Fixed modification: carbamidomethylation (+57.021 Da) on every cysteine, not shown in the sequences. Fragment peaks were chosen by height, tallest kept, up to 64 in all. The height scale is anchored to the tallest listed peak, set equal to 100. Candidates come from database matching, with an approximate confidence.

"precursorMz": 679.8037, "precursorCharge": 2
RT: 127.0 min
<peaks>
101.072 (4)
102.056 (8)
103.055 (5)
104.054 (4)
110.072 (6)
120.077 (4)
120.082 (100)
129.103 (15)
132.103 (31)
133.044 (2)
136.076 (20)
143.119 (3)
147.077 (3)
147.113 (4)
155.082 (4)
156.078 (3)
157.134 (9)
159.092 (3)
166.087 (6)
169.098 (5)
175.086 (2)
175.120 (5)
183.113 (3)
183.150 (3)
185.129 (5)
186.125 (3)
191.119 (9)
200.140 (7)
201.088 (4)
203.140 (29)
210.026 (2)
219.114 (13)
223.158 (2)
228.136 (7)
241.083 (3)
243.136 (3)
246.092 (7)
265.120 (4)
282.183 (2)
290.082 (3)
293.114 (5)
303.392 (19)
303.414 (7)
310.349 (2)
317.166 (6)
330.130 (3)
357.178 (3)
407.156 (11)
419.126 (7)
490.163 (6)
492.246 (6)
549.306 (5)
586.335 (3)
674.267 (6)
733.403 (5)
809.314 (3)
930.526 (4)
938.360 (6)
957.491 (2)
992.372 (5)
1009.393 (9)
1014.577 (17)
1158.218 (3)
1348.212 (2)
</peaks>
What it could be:
1) YENICEEAFAL (firm)
Error: +5.0 ppm
Share of listed intensity explained: 60%
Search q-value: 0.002
Taxon: Drosophila melanogaster
Observed mass: 1357.593 Da
Peak identities:
imm F 120.082
y1+ 132.103
y2+ 203.140
imm Y 136.076
internal AF 219.114
b3+ 407.156
internal AF-CO 191.119
b8+ 1009.393
imm E 102.056
internal NI 228.136
internal NI-CO 200.140
internal CEE 419.126
internal CEEA 490.163
b7+ 938.360
b8-NH3+ 992.372
b2+ 293.114
y2-H2O+ 185.129
internal EA 201.088
a2+ 265.120
b6+ 809.314
internal CE 290.082
internal ENI 357.178
internal EEA 330.130
imm C(cam) 133.044

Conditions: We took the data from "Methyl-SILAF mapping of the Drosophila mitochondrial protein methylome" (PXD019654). Taxonomy: Drosophila melanogaster. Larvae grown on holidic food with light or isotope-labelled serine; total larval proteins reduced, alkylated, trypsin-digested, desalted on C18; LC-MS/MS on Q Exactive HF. Proteins were cut into peptides with trypsin. Fragmentation was done with HCD.